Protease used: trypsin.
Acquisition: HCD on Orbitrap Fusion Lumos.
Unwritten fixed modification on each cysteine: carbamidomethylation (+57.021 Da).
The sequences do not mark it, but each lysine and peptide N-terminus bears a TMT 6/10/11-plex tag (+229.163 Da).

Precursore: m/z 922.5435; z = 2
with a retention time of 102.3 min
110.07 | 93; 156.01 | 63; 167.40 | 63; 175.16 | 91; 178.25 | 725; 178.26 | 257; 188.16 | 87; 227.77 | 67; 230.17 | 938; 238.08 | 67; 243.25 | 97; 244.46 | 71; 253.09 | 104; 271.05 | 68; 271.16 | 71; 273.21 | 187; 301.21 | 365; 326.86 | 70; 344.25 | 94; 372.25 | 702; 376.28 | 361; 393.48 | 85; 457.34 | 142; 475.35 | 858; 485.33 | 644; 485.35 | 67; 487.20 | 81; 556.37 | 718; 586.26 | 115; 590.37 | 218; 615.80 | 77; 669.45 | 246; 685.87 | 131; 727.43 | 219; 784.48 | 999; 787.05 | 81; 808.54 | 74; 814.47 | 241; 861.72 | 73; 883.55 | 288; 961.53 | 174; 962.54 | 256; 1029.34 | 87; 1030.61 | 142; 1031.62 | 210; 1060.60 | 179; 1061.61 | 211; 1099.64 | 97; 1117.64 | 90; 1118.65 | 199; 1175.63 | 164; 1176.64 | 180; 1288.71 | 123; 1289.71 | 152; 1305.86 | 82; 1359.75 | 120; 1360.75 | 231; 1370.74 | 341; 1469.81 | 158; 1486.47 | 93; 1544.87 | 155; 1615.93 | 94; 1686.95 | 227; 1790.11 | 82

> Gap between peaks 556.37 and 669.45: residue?
Subtraction gives 113.08, which matches the residue mass of leucine or isoleucine (L/I) (113.08).

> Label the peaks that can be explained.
{"376.28": "y1 +K", "475.35": "y2 +V", "590.37": "y3 +D", "727.43": "y4 +H", "814.47": "y5 +S", "961.53": "y6 +F", "1060.60": "y7 +V", "1175.63": "y8 +D", "1288.71": "y9 +L", "1359.75": "y10 +A", "301.21": "b1 +A", "372.25": "b2 +A", "485.33": "b3 +L", "556.37": "b4 +A", "669.45": "b5 +L", "784.48": "b6 +D", "883.55": "b7 +V", "1030.61": "b8 +F", "1117.64": "b9 +S", "1099.64": "b9-H2O", "273.21": "a1", "344.25": "a2", "457.34": "a3", "253.09": "HD internal", "487.20": "FSHD internal", "110.07": "imm H", "230.17": "tag ion", "1061.61": "y7 isotope", "1176.64": "y8 isotope", "1289.71": "y9 isotope"}

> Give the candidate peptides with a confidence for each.
AALALDVFSHDVK [0.99]

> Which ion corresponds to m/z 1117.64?
For m/z 1117.64, the assignment is b9: the first 9 residues (AALALDVFS), charge 1+.

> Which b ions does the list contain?
b1, b2, b3, b4, b5, b6, b7, b8 and b9.

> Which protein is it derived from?
Acetate kinase (ackA, B8FRT2), residues 298 to 310.